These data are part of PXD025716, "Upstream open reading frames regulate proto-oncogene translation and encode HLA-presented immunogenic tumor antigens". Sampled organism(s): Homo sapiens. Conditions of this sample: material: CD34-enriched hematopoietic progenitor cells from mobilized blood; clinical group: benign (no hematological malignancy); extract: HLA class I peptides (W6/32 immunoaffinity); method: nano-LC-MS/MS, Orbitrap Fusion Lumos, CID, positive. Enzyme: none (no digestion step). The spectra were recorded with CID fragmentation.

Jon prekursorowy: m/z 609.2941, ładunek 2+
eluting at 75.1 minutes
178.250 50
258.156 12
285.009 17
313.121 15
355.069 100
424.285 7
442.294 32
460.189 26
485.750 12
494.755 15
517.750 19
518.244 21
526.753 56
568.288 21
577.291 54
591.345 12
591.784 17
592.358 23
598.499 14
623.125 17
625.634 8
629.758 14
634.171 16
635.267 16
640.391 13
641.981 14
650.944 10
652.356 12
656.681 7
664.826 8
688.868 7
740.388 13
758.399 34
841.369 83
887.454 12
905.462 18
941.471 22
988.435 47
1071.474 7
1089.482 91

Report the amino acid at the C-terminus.
Residue: phenylalanine (F).

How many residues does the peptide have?
9 residues.

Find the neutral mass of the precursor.
With 1.00728 as the proton mass, (m/z − 1.00728) × 2 = 1216.574 Da.

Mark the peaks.
* 313.121 = y_2
* 460.189 = y_3
* 841.369 = y_6
* 988.435 = y_7
* 1089.482 = y_8
* 758.399 = b_6
* 905.462 = b_7
* 526.753 = b_8++
* 1071.474 = y_8-H2O
* 740.388 = b_6-H2O
* 887.454 = b_7-H2O
* 517.750 = b_8-H2O++
* 518.244 = b_8-NH3++
* 577.291 = p-CH4SO++

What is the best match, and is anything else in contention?
KTFPFHFM[+15.9949]F - near certain, 99%